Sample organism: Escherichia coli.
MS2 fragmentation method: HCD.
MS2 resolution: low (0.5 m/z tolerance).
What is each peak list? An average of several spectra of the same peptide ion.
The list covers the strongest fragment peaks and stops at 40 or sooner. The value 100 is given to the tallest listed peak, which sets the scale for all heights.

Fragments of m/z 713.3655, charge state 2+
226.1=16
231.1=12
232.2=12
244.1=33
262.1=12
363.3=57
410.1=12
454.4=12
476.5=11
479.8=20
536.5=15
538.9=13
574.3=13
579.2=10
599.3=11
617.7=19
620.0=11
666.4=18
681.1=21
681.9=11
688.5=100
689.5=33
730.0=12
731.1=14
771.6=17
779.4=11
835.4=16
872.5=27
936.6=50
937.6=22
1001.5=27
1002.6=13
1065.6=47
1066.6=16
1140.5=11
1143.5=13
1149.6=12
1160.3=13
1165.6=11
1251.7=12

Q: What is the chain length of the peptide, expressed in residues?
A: Length: 13 residues.

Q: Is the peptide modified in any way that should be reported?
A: Yes. Reportable: oxidation on M7 and a heavy SILAC label on L12.

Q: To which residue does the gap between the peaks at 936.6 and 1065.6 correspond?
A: Gap: 129.0 | Match: glutamate (E) | Residue mass: 129.0

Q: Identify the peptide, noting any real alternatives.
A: SSSVETM[+15.9949]PDLPL[+6.0201]K
Confidence: 99%

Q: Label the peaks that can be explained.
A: 688.5 y(6); 363.3 y(3); 936.6 y(8); 1065.6 y(9); 689.5 y(6) 13C; 244.1 b(3)-18; 937.6 y(8) 13C; 1066.6 y(9) 13C; 835.4 b(8) or y(7); 1251.7 y(11); 262.1 b(3); 476.5 y(4)

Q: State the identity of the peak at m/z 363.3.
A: m/z 363.3 = y(3); the last 3 residues (PLK), charge 1+.

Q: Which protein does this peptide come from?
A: Phosphoenolpyruvate synthase (ppsA, P23538), residues 473 to 485.

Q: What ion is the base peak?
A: You are looking at y(6) at m/z 688.5, which corresponds to the last 6 residues (PDLPLK), charge 1+.